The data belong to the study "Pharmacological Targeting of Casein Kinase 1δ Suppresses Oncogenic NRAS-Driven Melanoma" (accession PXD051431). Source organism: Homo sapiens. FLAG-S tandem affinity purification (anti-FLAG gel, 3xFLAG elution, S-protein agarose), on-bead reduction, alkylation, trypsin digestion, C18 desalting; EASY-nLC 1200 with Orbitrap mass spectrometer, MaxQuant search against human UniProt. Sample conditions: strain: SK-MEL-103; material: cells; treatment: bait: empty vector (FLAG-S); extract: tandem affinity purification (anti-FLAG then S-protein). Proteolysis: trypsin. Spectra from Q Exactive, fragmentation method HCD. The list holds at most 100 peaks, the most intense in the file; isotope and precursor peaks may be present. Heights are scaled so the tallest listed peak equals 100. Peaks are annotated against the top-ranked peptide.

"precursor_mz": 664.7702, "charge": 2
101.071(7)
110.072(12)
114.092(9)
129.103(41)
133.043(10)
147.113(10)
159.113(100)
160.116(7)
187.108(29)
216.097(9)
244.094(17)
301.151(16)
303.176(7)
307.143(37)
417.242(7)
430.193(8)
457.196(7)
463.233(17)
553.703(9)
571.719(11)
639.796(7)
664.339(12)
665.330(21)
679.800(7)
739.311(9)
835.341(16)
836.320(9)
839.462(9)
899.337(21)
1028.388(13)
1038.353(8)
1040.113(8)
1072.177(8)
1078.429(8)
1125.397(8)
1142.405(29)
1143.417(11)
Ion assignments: a2 = 159.113 | y1-18 = 129.103 | y2 = 307.143 | b2 = 187.108 | y7 = 899.337 | int. NE = 244.094 | y4 = 463.233 | b3 = 301.151 | y7-64 = 835.341 | y8 = 1028.388 | y9^2+ = 571.719 | y1 = 147.113 | immonium C(cam) = 133.043 | int. NE-28 = 216.097 | y6 = 739.311 | y9-64 = 1078.429 | y9-17 = 1125.397 | b4 = 430.193 | a2 isotope = 160.116
Possible identities:
1. SVNEC[+57.0215]M[+15.9949]EGVC[+57.0215]K (confidence 0.99)
Modified residues: carbamidomethylation on C5, oxidation on M6 and carbamidomethylation on C10
Formula: C50H85N15O21S3
Precursor error: +3.9 ppm
Share of listed intensity explained: 67%
Backbone bonds with an ion: 7 of 10
Protein match: Enhancer of rudimentary homolog (ERH, P84090)
Observed mass: 1327.526 Da